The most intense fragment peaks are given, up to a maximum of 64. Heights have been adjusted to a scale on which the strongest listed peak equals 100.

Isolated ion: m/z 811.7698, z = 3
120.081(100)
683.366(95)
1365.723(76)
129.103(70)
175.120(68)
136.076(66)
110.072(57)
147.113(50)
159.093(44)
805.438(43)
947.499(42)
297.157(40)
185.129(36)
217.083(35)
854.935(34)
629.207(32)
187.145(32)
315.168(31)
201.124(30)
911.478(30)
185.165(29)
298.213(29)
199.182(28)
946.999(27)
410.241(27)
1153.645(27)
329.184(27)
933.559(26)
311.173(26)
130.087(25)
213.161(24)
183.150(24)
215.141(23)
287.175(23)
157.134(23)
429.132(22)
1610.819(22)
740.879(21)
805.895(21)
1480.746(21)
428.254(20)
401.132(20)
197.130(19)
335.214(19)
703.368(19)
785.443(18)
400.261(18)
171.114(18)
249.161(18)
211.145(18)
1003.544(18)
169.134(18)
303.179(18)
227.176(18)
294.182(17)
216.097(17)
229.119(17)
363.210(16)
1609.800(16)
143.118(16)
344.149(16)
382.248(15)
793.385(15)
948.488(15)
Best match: VGGTIIALVEDPDGYKFELLQR
Posterior probability: 99%
Other candidates: none
Modified residues: none
Elemental formula: C111H177N27O34
Error: -3.1 ppm
Matched intensity: 67%
Bonds covered: 12 of 21
Residues whose order the peaks leave open: V1-T4, P12-D13, G14-Y15, K16-L20
Fragment ions:
* 175.120 = y1
* 303.179 = y2
* 933.559 = y7
* 1153.645 = y9
* 1365.723 = y11
* 683.366 = y11 2+
* 1480.746 = y12
* 740.879 = y12 2+
* 1609.800 = y13
* 854.935 = y14 2+
* 911.478 = y15 2+
* 946.999 = y16 2+
* 1003.544 = y17 2+
* 315.168 = b4
* 428.254 = b5
* 297.157 = b4-H2O
* 410.241 = b5-H2O
* 129.103 = a2
* 287.175 = a4
* 400.261 = a5
* 157.134 = internal-IA-CO
* 185.129 = internal-IA
* 185.165 = internal-LV-CO
* 187.145 = internal-TI-CO
* 197.130 = internal-TI-H2O
* 199.182 = internal-II-CO
* 201.124 = internal-VE-CO
* 213.161 = internal-LV
* 215.141 = internal-TI
* 216.097 = internal-GGT
* 227.176 = internal-II
* 229.119 = internal-VE
* 298.213 = internal-IIA
* 329.184 = internal-GGTI
* 344.149 = internal-VED
* 120.081 = immonium F
* 136.076 = immonium Y
* 947.499 = y16 2+ 13C

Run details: Digestion: trypsin. MS/MS fragmentation: HCD.